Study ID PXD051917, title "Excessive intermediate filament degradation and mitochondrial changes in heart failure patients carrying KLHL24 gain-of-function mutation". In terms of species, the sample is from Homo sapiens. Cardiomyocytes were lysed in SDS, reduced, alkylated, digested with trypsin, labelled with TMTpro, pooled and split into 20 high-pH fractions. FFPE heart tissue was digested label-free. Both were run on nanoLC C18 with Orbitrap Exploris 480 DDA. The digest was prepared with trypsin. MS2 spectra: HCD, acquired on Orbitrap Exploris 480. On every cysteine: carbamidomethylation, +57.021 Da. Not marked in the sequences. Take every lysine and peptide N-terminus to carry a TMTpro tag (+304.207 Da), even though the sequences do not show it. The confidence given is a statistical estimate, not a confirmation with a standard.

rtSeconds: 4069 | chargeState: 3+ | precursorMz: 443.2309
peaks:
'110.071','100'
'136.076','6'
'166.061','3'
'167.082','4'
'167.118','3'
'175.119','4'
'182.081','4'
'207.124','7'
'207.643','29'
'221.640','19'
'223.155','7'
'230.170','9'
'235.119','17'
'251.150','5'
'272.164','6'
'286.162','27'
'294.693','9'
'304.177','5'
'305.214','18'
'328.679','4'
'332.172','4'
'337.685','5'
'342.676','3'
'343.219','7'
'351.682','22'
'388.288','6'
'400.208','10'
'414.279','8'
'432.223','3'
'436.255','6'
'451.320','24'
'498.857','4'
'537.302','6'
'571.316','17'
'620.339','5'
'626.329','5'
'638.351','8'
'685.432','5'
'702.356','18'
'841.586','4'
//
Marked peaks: 182.081 is y1 +Y, 432.223 is y3 +HI, 626.329 is y5 +PP, 221.640 is b1++ +H, 571.316 is b2 +E, 286.162 is b2++, 702.356 is b3 +M, 351.682 is b3++, 400.208 is b4++ +P, 342.676 is b3-H2O++, 414.279 is a1, 207.124 is internal PH-CO, 223.155 is internal HI-CO, 235.119 is internal PH, 251.150 is internal HI, 332.172 is internal PPH, 110.071 is imm. H, 136.076 is imm. Y, 305.214 is cleaved tag
Call: HEMPPHIY
Confidence in the match: strong
Modifications: only the fixed ones
Backbone bonds with an ion: 6 of 7
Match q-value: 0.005
Observed mass: 1326.671 Da